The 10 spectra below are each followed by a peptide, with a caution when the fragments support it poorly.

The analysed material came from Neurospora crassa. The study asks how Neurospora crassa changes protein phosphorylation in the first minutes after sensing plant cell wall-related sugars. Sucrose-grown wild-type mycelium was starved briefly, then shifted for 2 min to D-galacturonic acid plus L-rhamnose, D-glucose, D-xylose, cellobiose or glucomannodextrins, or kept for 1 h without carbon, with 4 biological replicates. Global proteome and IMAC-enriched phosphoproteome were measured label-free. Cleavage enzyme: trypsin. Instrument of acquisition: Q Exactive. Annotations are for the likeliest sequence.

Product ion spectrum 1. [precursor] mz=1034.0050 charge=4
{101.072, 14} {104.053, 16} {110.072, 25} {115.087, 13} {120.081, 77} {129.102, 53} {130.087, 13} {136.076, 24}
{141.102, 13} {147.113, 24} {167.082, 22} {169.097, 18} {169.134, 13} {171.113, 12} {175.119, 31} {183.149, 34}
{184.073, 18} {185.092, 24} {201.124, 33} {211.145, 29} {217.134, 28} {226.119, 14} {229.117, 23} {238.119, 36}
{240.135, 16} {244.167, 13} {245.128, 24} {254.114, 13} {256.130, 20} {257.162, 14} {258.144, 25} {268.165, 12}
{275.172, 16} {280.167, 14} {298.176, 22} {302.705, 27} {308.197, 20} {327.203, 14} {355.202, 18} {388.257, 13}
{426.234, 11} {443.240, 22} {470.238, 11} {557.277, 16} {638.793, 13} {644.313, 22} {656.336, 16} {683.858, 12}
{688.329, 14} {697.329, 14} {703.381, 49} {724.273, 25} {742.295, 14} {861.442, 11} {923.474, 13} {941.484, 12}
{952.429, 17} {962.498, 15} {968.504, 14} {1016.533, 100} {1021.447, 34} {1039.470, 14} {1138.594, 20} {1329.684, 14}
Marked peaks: 101.072 immonium Q | 104.053 immonium M | 110.072 immonium H | 120.081 immonium F | 129.102 y1-H2O | 130.087 y1-NH3 | 141.102 int. AP-CO | 147.113 y1 | 167.082 int. PS-H2O | 169.097 int. AP | 171.113 int. AV | 183.149 int. PL-CO | 185.092 int. PS | 201.124 int. LS | 211.145 int. PL | 217.134 int. FP-CO | 238.119 int. PSA-H2O | 245.128 int. FP | 256.130 int. PSA | 257.162 y2-H2O | 258.144 y2-NH3 | 268.165 int. PLG | 275.172 y2 | 280.167 int. PLS-H2O | 298.176 int. PLS | 308.197 int. PPL | 388.257 y3 | 426.234 int. PSAVA | 557.277 int. PSMLQ | 638.793 b12-H2O++ | 644.313 b6-H3PO4 | 683.858 b14-H3PO4++ | 688.329 b13-H2O++ | 697.329 b13++ | 703.381 y6 | 742.295 b6 | 941.484 b9-H3PO4 | 952.429 b8 | 962.498 y9 | 1016.533 y20++ | 1021.447 b9-H2O | 1039.470 b9 | 1138.594 y22++
Interpretation: SRS[Phospho]PSFPLSPSAVAMSSSPFPPLGPPSHSSITSAPSMLQK as its M+1 isotope (more likely than not, 70%); S[Phospho]RSPSFPLSPSAVAMSSSPFPPLGPPSHSSITSAPSMLQK as its M+1 isotope (less likely, 10%); SRSPS[Phospho]FPLSPSAVAMSSSPFPPLGPPSHSSITSAPSMLQK as its M+1 isotope (less likely, 10%)
Positional isomers that this scan does not fully resolve.
Organism: Neurospora crassa

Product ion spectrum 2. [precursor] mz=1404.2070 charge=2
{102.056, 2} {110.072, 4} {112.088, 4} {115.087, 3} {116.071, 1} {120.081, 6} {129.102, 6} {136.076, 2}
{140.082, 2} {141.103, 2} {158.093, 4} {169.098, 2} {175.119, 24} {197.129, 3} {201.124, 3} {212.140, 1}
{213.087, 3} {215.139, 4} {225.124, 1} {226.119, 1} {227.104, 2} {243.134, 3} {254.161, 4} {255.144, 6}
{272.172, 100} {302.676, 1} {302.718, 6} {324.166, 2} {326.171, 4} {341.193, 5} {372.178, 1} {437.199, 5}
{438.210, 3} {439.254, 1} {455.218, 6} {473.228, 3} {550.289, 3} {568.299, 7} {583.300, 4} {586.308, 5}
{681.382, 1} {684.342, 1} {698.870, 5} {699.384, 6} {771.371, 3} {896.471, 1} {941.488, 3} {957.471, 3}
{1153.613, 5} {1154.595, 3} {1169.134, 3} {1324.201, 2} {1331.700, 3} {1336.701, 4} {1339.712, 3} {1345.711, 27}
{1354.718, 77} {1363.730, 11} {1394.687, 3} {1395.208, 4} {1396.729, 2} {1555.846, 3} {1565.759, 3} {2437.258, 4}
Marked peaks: 102.056 a1 | 112.088 immonium R-NH3 | 158.093 y1-NH3 | 175.119 y1 | 197.129 int. PV | 201.124 int. SL | 215.139 a2 | 225.124 b2-H2O | 243.134 b2 | 254.161 y2-H2O | 255.144 y2-NH3 | 272.172 y2 | 341.193 y3-H3PO4 | 372.178 b3 | 455.218 b4-H2O | 473.228 b4 | 568.299 b5-H2O | 583.300 y6-H3PO4 | 586.308 b5 | 681.382 b6-H2O | 684.342 y7-H3PO4 | 698.870 y14-H3PO4++ | 699.384 b6 | 771.371 y8-H3PO4 | 896.471 b8-H2O | 941.488 y19-H3PO4++ | 957.471 y10-H3PO4 | 1153.613 y12-H3PO4 | 1169.134 y23-H3PO4++ | 1354.718 parent-H3PO4++ | 1394.687 parent-H2O++ | 1395.208 parent-NH3++ | 1396.729 y14-H3PO4 | 1555.846 b14 | 2437.258 b24-H3PO4
Interpretation: EIETLIQSLVGESRPVSVSTGANS[Phospho]PR as its M+1 isotope (almost certain, 98%)
Modifications: phosphorylation on S24; Chemical formula: C115H197N34O45P; Organism: Neurospora crassa

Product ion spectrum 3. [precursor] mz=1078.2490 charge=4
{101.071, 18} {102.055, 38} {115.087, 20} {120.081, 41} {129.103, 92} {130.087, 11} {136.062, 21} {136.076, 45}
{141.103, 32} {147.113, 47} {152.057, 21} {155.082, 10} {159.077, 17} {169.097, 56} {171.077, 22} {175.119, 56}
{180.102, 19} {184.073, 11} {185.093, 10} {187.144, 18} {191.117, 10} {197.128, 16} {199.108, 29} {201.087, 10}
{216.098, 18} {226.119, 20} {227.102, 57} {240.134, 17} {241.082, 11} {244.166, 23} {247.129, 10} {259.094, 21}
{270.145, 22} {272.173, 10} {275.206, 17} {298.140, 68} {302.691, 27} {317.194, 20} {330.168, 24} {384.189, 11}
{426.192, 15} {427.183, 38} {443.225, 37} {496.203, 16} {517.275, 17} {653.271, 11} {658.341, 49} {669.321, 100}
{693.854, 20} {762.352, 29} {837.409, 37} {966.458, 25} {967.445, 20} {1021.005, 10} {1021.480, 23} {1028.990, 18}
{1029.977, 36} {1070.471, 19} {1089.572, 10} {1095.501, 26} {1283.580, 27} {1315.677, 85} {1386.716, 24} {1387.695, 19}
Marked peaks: 101.071 immonium Q | 102.055 immonium E | 120.081 b2-H2O++ | 129.103 y1-H2O | 130.087 y1-NH3 | 147.113 y1 | 240.134 b2-NH3 | 270.145 int. TPA | 275.206 y2 | 298.140 int. APE | 302.691 y5++ | 330.168 int. TLD | 384.189 int. PATN | 426.192 b4-NH3 | 427.183 int. EPAE | 443.225 b4 | 658.341 y11++ | 669.321 b6 | 693.854 y12++ | 837.409 b8 | 966.458 b9 | 1089.572 y9 | 1095.501 b10 | 1283.580 b12 | 1315.677 y11 | 1386.716 y12
Interpretation: KQDAPEPAEESTPATNS[Phospho]TEEDSVTLDVAPEQEEVETVKK as its M+2 isotope (less likely, 20%); KQDAPEPAEESTPATNSTEEDS[Phospho]VTLDVAPEQEEVETVKK as its M+2 isotope (less likely, 15%); KQDAPEPAEESTPAT[Phospho]NSTEEDSVTLDVAPEQEEVETVKK as its M+2 isotope (less likely, 10%); KQDAPEPAEESTPATNST[Phospho]EEDSVTLDVAPEQEEVETVKK as its M+2 isotope (less likely, 10%); another sequence or form (about even, 45%)
Positional isomers that this scan does not fully resolve.

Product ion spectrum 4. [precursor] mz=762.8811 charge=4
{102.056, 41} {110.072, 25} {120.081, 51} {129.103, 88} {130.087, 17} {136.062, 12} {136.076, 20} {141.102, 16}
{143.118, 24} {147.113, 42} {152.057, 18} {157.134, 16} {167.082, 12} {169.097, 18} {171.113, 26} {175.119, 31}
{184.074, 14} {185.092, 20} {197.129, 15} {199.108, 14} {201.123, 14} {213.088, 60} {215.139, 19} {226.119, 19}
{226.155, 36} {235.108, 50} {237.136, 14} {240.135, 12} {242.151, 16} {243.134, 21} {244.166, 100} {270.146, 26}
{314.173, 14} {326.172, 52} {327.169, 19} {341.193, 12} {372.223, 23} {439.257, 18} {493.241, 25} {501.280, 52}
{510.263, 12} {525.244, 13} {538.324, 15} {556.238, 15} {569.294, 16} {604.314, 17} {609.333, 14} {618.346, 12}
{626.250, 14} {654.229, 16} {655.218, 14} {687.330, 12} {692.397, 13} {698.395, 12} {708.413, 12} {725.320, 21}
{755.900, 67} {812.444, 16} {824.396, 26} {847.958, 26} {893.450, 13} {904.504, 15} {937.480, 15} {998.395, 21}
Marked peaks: 102.056 immonium E | 120.081 immonium F | 129.103 y1-H2O | 130.087 y1-NH3 | 147.113 y1 | 226.155 y2-H2O | 242.151 int. AGI | 244.166 y2 | 270.146 int. PTA | 314.173 int. ELA | 327.169 int. PTAG | 341.193 int. PSR | 493.241 y10-NH3++ | 569.294 int. PTAGIE | 618.346 y6 | 654.229 b5-H2O | 655.218 b5-NH3 | 755.900 y15++ | 812.444 y16++ | 847.958 y17++ | 904.504 y18++ | 998.395 b9
Interpretation: QQSFT[Phospho]PTAGIELAIPSRPATPADATTTPK as its M+1 isotope (about even, 45%); QQS[Phospho]FTPTAGIELAIPSRPATPADATTTPK as its M+1 isotope (about even, 40%); another sequence or form (less likely, 15%)
Positional isomers that this scan does not fully resolve.
Organism: Neurospora crassa

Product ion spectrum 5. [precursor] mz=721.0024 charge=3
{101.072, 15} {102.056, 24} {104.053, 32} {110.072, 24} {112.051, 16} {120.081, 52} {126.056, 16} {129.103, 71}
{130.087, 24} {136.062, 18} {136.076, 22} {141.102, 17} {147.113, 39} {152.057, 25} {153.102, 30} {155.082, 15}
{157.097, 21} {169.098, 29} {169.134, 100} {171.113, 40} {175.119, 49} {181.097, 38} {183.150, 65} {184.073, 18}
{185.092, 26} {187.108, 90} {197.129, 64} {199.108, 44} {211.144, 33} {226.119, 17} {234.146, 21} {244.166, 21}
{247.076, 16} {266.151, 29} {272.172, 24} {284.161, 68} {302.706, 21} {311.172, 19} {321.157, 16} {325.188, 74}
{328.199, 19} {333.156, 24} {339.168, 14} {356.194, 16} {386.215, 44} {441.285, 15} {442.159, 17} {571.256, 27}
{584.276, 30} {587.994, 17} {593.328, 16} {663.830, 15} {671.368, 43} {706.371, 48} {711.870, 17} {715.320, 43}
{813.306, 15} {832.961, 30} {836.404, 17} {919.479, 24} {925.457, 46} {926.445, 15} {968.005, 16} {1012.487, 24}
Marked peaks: 101.072 immonium Q | 102.056 immonium E | 104.053 immonium M | 175.119 y1 | 247.076 b2 | 386.215 y3 | 571.256 b5 | 584.276 y5-H3PO4 | 715.320 y6-H3PO4 | 813.306 y6 | 836.404 b8-H2O | 925.457 y8-H3PO4 | 1012.487 y9-H3PO4
Interpretation: MDPVQPVSPVSPLMES[Phospho]PNR as its M+1 isotope (highly likely, 90%)
Modifications: phosphorylation on S16; Chemical formula: C89H147N24O32PS2; Organism: Neurospora crassa

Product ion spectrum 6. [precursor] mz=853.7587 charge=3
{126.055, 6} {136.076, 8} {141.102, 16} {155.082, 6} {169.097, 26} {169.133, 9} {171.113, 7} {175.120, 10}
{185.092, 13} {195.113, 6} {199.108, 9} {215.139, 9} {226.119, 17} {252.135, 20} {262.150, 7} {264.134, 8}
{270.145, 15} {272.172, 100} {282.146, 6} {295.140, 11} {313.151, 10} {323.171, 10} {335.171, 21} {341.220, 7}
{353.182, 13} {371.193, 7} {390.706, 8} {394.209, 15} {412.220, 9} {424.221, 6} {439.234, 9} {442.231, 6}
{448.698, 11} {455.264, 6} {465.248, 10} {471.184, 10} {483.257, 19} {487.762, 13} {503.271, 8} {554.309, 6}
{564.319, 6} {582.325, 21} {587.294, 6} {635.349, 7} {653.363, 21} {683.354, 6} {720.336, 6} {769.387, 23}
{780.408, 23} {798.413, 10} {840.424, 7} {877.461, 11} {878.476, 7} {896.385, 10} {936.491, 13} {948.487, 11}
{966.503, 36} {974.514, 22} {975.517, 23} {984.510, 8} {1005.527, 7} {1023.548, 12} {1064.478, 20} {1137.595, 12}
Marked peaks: 141.102 int. AP-CO | 155.082 b2 | 169.097 int. AP | 171.113 int. VA | 175.120 y1 | 199.108 int. PT | 226.119 b3 | 252.135 int. APT-H2O | 270.145 int. APT | 272.172 y2 | 295.140 b4-H2O | 313.151 b4 | 341.220 int. VAVA | 371.193 int. APTT | 394.209 b5-H2O | 412.220 b5 | 448.698 y8++ | 455.264 a6 | 465.248 b6-H2O | 483.257 b6 | 564.319 b7-H2O | 582.325 b7 | 635.349 b8-H2O | 653.363 b8 | 798.413 y8-H3PO4 | 896.385 y8 | 966.503 y10-H3PO4 | 1023.548 b12 | 1064.478 y10
Interpretation: PGASVAVAPTTAPATTTPAPTSAST[Phospho]PR as its M+1 isotope (more likely than not, 65%); PGASVAVAPTTAPATTTPAPTS[Phospho]ASTPR as its M+1 isotope (less likely, 10%); PGASVAVAPTTAPATTTPAPTSAS[Phospho]TPR as its M+1 isotope (less likely, 10%); another sequence or form (less likely, 15%)
Positional isomers that this scan does not fully resolve.
Organism: Neurospora crassa

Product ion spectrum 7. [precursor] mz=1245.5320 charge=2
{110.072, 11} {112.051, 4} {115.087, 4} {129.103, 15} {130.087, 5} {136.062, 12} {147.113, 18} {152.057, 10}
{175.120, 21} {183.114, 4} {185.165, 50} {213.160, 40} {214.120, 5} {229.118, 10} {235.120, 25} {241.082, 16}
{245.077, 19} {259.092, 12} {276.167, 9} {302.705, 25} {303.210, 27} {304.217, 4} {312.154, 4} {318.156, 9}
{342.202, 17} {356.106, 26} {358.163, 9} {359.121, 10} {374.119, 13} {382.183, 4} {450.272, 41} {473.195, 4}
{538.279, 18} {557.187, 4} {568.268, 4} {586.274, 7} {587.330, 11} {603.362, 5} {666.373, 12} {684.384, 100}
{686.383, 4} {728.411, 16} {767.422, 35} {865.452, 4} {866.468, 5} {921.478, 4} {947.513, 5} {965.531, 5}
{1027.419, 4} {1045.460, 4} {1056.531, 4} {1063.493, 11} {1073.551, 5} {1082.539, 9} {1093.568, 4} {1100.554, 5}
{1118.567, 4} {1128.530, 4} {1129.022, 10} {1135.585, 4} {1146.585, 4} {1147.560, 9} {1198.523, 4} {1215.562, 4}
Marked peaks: 110.072 immonium H | 129.103 y1-H2O | 130.087 y1-NH3 | 147.113 y1 | 185.165 a2 | 213.160 b2 | 229.118 int. VE | 235.120 int. PH | 241.082 int. EE-H2O | 245.077 int. ED | 259.092 int. EE | 342.202 b3 | 358.163 int. VEE | 359.121 int. DEN | 374.119 int. EED | 450.272 y4 | 538.279 int. PHFGV | 568.268 b5-H2O | 586.274 b5 | 587.330 y5 | 684.384 y6 | 767.422 y7-H3PO4 | 1027.419 b9-H2O | 1063.493 y9
Interpretation: LVEEDENDTITS[Phospho]PTT[Phospho]PHFGVK as its M+1 isotope (about even, 50%); LVEEDENDTIT[Phospho]SPTT[Phospho]PHFGVK as its M+1 isotope (less likely, 15%); LVEEDENDT[Phospho]ITSPTT[Phospho]PHFGVK as its M+1 isotope (less likely, 15%); another sequence or form (less likely, 20%)
Positional isomers that this scan does not fully resolve.
Organism: Neurospora crassa

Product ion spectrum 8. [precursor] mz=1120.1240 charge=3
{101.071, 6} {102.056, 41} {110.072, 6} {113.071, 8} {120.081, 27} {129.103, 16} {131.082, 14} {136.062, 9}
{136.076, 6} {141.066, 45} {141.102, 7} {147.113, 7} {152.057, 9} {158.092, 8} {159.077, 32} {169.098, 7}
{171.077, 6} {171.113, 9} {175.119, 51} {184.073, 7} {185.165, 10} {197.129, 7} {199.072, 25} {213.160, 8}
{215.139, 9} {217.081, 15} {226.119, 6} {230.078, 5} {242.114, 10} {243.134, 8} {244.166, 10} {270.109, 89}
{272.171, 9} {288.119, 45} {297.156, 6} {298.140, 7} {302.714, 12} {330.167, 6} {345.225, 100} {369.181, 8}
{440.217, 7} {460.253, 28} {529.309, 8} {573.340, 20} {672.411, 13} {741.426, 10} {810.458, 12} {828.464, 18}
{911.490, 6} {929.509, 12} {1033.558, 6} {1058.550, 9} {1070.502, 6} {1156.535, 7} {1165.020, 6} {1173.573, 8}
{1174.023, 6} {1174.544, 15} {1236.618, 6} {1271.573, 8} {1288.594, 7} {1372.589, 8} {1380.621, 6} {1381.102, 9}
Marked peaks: 101.071 immonium Q | 102.056 immonium E | 120.081 immonium F | 131.082 a2 | 141.066 b2-H2O | 158.092 y1-NH3 | 159.077 b2 | 171.113 int. LG | 175.119 y1 | 185.165 int. VI-CO | 199.072 int. SE-H2O | 213.160 int. VI | 215.139 int. EL-CO | 217.081 int. SE | 230.078 int. ND | 243.134 int. EL | 270.109 b3-H2O | 288.119 b3 | 330.167 int. SEL | 345.225 y3 | 440.217 b5-H2O | 460.253 y4 | 573.340 y5 | 672.411 y6 | 741.426 y7-H3PO4 | 828.464 y8-H3PO4 | 929.509 y9-H3PO4 | 1058.550 y10-H3PO4 | 1156.535 y10 | 1173.573 y11-H3PO4 | 1174.023 y21-H3PO4++ | 1271.573 y11 | 1288.594 y12-H3PO4 | 1372.589 y24-H3PO4++
Interpretation: ASELGGSET[Phospho]PDRAQNDDFDDETSS[Phospho]VIDGLR as its M+2 isotope (about even, 55%); ASELGGS[Phospho]ETPDRAQNDDFDDETSS[Phospho]VIDGLR as its M+2 isotope (less likely, 20%); ASELGGSET[Phospho]PDRAQNDDFDDETS[Phospho]SVIDGLR as its M+2 isotope (less likely, 15%); ASELGGS[Phospho]ETPDRAQNDDFDDETS[Phospho]SVIDGLR as its M+2 isotope (less likely, 5%)
Positional isomers that this scan does not fully resolve.
Organism: Neurospora crassa

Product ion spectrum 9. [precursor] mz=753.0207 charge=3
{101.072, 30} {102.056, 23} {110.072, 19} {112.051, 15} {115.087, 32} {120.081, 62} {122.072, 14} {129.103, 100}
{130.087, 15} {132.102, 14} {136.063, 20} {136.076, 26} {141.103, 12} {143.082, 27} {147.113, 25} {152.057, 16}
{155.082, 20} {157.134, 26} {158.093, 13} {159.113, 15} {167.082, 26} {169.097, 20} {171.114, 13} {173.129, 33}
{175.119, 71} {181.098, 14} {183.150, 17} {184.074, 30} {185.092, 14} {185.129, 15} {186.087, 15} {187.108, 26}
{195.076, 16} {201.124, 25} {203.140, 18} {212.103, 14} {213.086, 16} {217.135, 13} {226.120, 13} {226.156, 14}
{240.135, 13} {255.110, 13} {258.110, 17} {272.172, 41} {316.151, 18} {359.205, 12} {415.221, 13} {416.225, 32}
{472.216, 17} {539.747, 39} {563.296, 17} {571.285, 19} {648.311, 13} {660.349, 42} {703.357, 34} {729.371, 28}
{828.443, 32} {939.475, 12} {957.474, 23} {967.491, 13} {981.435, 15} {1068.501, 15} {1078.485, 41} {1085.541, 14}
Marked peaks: 101.072 immonium Q | 102.056 immonium E | 115.087 a2 | 120.081 immonium F | 143.082 b2 | 158.093 y1-NH3 | 175.119 y1 | 186.087 int. AGG | 272.172 y2 | 359.205 y3 | 416.225 y4 | 563.296 y5 | 660.349 y6 | 729.371 y7-H3PO4 | 828.443 y8-H3PO4 | 957.474 y9-H3PO4 | 1085.541 y10-H3PO4
Interpretation: AAGGSTSVLETVQEVS[Phospho]PFGSPR as its M+1 isotope (highly likely, 90%)
Modifications: phosphorylation on S16; Chemical formula: C93H151N26O37P; Organism: Neurospora crassa

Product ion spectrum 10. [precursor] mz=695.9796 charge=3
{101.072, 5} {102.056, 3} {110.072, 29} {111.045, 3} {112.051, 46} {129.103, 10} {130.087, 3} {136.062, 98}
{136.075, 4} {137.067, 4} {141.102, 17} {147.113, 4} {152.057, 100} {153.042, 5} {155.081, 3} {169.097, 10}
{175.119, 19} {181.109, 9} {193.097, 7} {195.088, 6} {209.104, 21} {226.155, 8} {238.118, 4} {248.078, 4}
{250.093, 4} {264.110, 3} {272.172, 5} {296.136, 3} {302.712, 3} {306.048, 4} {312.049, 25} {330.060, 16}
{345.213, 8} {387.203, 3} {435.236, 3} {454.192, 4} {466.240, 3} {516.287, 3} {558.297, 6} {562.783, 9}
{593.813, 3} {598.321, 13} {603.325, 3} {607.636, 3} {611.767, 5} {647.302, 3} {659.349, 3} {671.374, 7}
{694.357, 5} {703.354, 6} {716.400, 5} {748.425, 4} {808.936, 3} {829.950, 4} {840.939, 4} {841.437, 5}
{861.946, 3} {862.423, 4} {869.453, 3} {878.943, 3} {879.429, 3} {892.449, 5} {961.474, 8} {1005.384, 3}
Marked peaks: 101.072 immonium Q | 110.072 immonium H | 175.119 y1 | 181.109 a2 | 209.104 b2 | 296.136 b3 | 466.240 b5 | 516.287 y5 | 593.813 y12-H3PO4++ | 603.325 y6 | 703.354 b8-H3PO4 | 892.449 y9 | 961.474 y10-H3PO4
Interpretation: HASLGPGT[Phospho]PKS[Phospho]STTSGGVQR as its M+1 isotope (more likely than not, 80%); another sequence or form (less likely, 20%)